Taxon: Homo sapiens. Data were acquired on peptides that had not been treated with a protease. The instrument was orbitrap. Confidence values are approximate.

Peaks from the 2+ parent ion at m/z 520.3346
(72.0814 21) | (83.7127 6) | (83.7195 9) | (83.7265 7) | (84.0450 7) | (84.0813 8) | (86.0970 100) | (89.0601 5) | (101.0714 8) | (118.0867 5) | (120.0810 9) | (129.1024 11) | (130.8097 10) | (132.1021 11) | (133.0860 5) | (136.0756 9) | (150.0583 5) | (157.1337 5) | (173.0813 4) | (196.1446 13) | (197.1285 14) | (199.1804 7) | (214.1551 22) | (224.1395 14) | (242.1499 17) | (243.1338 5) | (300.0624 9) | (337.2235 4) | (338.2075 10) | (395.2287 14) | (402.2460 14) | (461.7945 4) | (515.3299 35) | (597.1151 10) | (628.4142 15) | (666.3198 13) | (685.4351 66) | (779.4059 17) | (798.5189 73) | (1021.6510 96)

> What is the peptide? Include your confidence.
QLLGLIQRV (99%)

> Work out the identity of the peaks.
72.08  imm V
84.05  imm Q-17
86.10  imm L/I
101.07  a1
118.09  y1
214.16  a2
224.14  b2-18
242.15  b2
337.22  b3-18
338.21  b3-17
395.23  b4-17
402.25  y3
461.79  b8^2+
515.33  y4
628.41  y5
685.44  y6
798.52  y7

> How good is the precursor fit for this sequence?
Calculation gives m/z 520.3348, hence an error of -0.3 ppm.

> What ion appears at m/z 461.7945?
The signal at m/z 461.7945 is annotated b8^2+: the first 8 residues (QLLGLIQR), charge 2+.